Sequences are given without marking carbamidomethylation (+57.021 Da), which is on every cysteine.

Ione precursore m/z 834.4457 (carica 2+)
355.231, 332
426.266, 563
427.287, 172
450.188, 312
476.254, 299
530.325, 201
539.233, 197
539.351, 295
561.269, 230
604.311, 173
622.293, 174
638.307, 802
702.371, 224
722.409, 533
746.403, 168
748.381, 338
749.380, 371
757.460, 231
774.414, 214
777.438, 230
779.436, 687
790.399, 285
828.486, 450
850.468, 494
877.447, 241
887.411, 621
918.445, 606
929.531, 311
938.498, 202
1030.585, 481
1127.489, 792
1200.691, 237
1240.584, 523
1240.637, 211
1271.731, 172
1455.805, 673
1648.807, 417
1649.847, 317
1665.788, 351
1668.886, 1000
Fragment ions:
  530.33 y4
  757.46 y6
  828.49 y7
  929.53 y8
  1030.59 y9
  1200.69 y11
  1271.73 y12
  1455.81 y14
  539.23 b6
  638.31 b7
  450.19 b5-H2O
Suggested sequence: DPPSAAVTTAVQELLR
Est. probability: 99%
Formula: C72H122N20O25 | Precursor mass error: -7.3 ppm | Explained intensity: 27% | Backbone bonds with an ion: 9 of 15 | From protein: SKI2 subunit of superkiller complex (SKIC2, A0ABI0P467) | Protein positions: 955-970 | Taxon: Bos taurus | Neutral mass: 1666.877 Da

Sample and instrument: Sample organism: Bos taurus. Conditions of this sample: strain: Holstein (donor dams); material: pooled embryos; setting: developed in vivo; time: blastocyst. Proteolysis was carried out with trypsin. Data acquired on timsTOF Pro.